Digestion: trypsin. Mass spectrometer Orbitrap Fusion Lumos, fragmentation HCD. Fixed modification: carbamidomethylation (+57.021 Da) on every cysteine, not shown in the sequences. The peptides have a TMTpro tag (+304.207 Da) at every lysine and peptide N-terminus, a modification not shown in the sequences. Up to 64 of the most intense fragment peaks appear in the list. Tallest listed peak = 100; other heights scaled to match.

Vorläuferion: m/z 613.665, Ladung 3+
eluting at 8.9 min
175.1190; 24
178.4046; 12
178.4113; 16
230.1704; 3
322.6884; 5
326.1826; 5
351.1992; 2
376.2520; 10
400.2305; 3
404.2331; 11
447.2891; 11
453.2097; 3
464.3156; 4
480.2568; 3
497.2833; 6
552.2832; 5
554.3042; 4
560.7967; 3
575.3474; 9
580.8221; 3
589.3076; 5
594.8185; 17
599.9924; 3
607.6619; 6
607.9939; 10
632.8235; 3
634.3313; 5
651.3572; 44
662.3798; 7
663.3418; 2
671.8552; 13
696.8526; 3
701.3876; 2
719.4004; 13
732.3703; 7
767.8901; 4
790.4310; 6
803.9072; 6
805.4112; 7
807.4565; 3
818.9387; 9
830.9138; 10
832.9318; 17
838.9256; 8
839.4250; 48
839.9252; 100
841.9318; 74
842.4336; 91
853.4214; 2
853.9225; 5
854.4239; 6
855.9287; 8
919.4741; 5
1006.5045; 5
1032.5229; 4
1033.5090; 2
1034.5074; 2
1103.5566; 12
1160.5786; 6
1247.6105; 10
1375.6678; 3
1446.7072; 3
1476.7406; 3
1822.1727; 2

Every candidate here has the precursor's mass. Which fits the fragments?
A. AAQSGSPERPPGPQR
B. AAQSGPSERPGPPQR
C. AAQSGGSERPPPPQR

B.

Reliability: 99%
Labelled peaks: 175.1190 = y1, 326.1826 = y6^2+, 376.2520 = b1, 400.2305 = y3, 404.2331 = y7^2+, 447.2891 = b2, 480.2568 = y4-NH3, 497.2833 = y4, 552.2832 = y10-NH3^2+, 554.3042 = y5, 560.7967 = y10^2+, 575.3474 = b3, 589.3076 = y11^2+, 594.8185 = b9^2+, 607.6619 = precursor-H2O^3+, 607.9939 = precursor-NH3^3+, 632.8235 = y12^2+, 634.3313 = y6-NH3, 651.3572 = y6, 662.3798 = b4, 663.3418 = b11-NH3^2+, 671.8552 = b11^2+, 696.8526 = y13^2+, 701.3876 = b5-H2O, 719.4004 = b5, 732.3703 = y14^2+, 790.4310 = y7-NH3, 807.4565 = y7, 832.9318 = b14^2+, 919.4741 = y8-NH3, 1006.5045 = y9-NH3, 1032.5229 = b8, 1103.5566 = y10-NH3, 1160.5786 = y11-NH3, 1247.6105 = y12-NH3, 1375.6678 = y13-NH3, 1446.7072 = y14-NH3